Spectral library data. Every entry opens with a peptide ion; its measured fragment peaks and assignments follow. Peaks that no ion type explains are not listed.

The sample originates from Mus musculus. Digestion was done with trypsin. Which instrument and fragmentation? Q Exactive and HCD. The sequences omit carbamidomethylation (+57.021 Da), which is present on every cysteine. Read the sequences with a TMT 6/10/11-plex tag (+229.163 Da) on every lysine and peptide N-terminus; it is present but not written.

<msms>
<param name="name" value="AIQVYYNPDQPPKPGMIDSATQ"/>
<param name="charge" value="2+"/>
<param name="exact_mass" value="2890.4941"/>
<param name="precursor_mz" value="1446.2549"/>
<mz_values>136.076 155.082 213.087 230.170 242.150 248.124 273.213 286.122 301.208 341.145 386.297 399.207 414.292 441.178 455.317 514.234 514.356 542.351 552.372 613.425 641.418 680.430 776.487 804.482 892.510 919.420 939.549 967.545 987.056 1081.589 1293.662 1373.733 1470.783 1581.823</mz_values>
<intensity_values>98 70 13 1000 44 16 299 39 689 42 170 15 477 13 30 51 80 885 90 132 449 30 55 297 39 42 48 102 12 133 43 14 39 13</intensity_values>
<label>"Imm-Y" "int PG" "int PD" "whole tag" "int IQ" "y2" "a1" "int PGM" "b1" "int PDQ" "a2" "int PGMI" "b2" "int YYN" "int PK" "int PGMID" "a3" "b3" "int PPK" "a4" "b4" "int QPPK" "a5" "b5" "int PDQPPK" "y9" "a6" "b6" "b13++" "b7" "b9" "y11" "y12" "y13-NH3"</label>
</msms>
Estimated probability: 0.99